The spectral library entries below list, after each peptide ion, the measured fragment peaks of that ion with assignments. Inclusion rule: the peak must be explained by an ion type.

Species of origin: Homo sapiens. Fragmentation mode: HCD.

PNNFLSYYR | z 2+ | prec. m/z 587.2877
120.081	33	imm. F
136.075	24	imm. Y
175.119	43	y1
184.108	16	a2
195.076	21	b2-NH3
201.123	10	internal LS
212.103	73	b2
229.093	6	internal NN
309.118	16	b3-NH3
326.147	32	b3
338.181	9	y2
445.220	14	a4
456.186	9	b4-NH3
473.215	14	b4
501.243	24	y3
578.772	9	prec-NH3++
701.363	100	y5
848.430	62	y6
962.472	85	y7
1076.516	100	y8
Estimated probability: 0.99

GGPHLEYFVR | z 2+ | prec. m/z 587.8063
110.072	16	imm. H
120.082	7	imm. F
136.076	3	imm. Y
158.093	5	y1-NH3
175.120	33	y1
194.094	15	b3-H2O
207.125	22	internal PH-CO
212.104	5	b3
223.157	6	internal HL-CO
235.120	35	internal PH
243.136	4	internal LE
251.151	9	internal HL
257.162	9	y2-NH3
274.188	5	y2
283.146	4	internal YF-CO
292.142	3	internal GPH
293.114	3	internal EY
311.141	4	internal YF
321.169	30	a4
331.154	3	b4-H2O
349.164	22	b4
404.232	6	y3-NH3
406.198	4	internal LEY
421.258	9	y3
422.176	3	internal EYF-H2O
434.254	23	a5
440.183	4	internal EYF
462.248	14	b5
482.259	21	y7++
530.786	10	y8++
559.299	3	y9++
563.298	4	a6
567.295	5	y4-NH3
584.322	49	y4
591.291	6	b6
695.354	10	y5-H2O
713.366	79	y5
754.357	5	b7
809.431	3	y6-NH3
826.450	100	y6
901.426	7	b8
946.481	3	y7-NH3
963.510	43	y7
1000.491	3	b9
Estimated probability: 0.99

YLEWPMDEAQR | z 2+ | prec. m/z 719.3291
102.055	3	imm. E
136.076	88	imm. Y
158.092	6	y1-NH3
159.092	31	imm. W
175.119	23	y1
201.106	4	internal PM-CO
215.139	3	internal LE-CO
229.100	4	internal PM
243.134	8	internal LE
245.077	2	internal DE
249.160	97	a2
277.155	52	b2
286.150	5	y2-NH3
288.134	6	internal EW-CO
298.119	6	internal EW-H2O
303.178	3	y2
316.128	4	internal EW
344.127	9	internal PMD
374.215	14	y3
378.202	3	a3
406.197	15	b3
473.171	7	internal PMDE
503.257	28	y4
544.207	5	internal PMDEA
601.259	3	y5-NH3
618.285	11	y5
672.264	3	internal PMDEAQ
749.326	15	y6
828.368	3	y7-H2O
829.352	8	y7-NH3
846.379	100	y7
1015.424	3	y8-NH3
1032.457	20	y8
1143.491	2	y9-H2O
1161.500	12	y9
Estimated probability: 0.99